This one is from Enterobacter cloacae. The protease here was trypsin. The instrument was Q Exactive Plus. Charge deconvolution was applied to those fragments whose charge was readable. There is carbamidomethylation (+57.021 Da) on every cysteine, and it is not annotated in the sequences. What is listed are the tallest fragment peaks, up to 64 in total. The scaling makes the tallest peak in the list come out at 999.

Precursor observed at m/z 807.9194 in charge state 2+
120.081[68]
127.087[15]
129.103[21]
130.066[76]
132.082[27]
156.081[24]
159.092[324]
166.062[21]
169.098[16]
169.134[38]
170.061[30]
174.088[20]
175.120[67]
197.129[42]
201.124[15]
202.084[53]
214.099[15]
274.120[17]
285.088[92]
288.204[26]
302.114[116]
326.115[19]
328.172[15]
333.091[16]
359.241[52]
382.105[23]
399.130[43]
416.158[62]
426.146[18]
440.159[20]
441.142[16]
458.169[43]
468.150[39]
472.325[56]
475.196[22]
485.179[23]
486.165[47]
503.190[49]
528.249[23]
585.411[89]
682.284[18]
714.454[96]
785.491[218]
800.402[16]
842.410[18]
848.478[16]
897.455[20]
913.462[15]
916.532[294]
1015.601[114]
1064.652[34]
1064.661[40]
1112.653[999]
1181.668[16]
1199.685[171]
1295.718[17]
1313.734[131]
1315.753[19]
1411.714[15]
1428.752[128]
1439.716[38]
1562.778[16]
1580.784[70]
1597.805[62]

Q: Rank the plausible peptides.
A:
  WDNSPVMAEILALR | 99%

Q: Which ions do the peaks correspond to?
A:
mz,ion
175.120,y1
288.204,y2
359.241,y3
472.325,y4
585.411,y5
714.454,y6
785.491,y7
916.532,y8
1015.601,y9
1112.653,y10
1199.685,y11
1313.734,y12
1428.752,y13
302.114,b2
416.158,b3
503.190,b4
1181.668,y11-H2O
1295.718,y12-H2O
399.130,b3-NH3
485.179,b4-H2O
486.165,b4-NH3
682.284,b6-NH3
274.120,a2
475.196,a4
169.134,internal PV-CO
174.088,internal NS-CO
197.129,internal PV
202.084,internal NS
328.172,internal PVM
528.249,internal PVMAE
159.092,immonium W

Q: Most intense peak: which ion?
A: The ion observed at m/z 1112.653 is y10. It represents the last 10 residues (PVMAEILALR), charge 1+.

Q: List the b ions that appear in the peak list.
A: b2, b3 and b4.

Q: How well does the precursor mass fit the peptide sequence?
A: Taking 807.9191 as the calculated m/z, the error equals +0.4 ppm.